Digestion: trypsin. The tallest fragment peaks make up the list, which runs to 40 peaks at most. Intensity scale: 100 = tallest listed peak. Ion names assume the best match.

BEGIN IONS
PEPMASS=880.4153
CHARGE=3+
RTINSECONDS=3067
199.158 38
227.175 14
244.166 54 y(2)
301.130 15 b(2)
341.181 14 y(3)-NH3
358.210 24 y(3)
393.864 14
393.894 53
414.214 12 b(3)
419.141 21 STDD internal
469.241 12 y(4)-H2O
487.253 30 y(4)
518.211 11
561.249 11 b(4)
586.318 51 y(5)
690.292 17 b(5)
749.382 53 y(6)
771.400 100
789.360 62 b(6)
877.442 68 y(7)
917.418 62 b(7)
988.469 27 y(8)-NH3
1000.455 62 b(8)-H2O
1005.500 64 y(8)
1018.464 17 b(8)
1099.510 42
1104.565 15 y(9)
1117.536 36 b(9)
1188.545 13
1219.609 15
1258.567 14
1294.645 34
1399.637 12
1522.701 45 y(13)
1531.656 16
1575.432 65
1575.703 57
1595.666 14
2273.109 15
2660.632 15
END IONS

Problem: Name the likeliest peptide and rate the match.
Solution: YHLM[+15.9949]EVQTVSTDDVQQYVENPK [99%]

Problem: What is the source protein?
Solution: Eukaryotic translation initiation factor 2c,putative (A0A5K4EIZ2), residues 225 to 246.

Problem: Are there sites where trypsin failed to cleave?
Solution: No missed cleavages.